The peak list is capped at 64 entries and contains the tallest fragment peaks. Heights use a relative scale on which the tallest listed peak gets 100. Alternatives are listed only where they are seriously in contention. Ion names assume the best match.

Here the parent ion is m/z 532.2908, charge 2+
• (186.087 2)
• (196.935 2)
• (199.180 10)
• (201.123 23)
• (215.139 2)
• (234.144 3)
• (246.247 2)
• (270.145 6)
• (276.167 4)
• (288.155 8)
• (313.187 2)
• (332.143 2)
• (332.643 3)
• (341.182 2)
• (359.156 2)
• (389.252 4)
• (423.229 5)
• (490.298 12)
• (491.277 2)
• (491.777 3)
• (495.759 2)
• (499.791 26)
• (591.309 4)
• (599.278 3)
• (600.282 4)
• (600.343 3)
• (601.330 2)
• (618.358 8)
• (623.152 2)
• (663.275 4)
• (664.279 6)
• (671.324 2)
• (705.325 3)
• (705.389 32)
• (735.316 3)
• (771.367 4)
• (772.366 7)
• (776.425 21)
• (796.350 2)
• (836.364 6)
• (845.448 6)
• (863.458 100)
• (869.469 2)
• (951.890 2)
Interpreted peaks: 201.123 (b2); 215.139 (int. TL); 270.145 (b3-H2O); 276.167 (y2); 288.155 (b3); 341.182 (b4-H2O); 389.252 (y3); 423.229 (y8-H2O 2+); 490.298 (y4); 600.343 (y5-H2O); 601.330 (y5-NH3); 618.358 (y5); 705.389 (y6); 776.425 (y7); 845.448 (y8-H2O); 863.458 (y8)
Top hit: SLSASQTLTR
Conf.: 0.99
Other contenders: -
Molecular formula: C43H78N14O17; Monoisotopic mass: 1062.5669 Da; Precursor mass error: +0.1 ppm; Cleavages seen: 7 of 9; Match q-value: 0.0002; Protein match: PNPLA domain-containing protein (CT1556, Q8KC70); Observed mass: 1062.567 Da; Order taken from the database: S1-L2, T9-R10

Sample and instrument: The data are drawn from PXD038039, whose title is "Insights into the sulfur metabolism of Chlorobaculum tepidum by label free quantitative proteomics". The sample was sourced from Chlorobaculum tepidum TLS. Recorded for this sample: material: extracellular sulfur globules; time: 20 hours post incubation. The protein sample was treated with trypsin for digestion. Fragmented using HCD.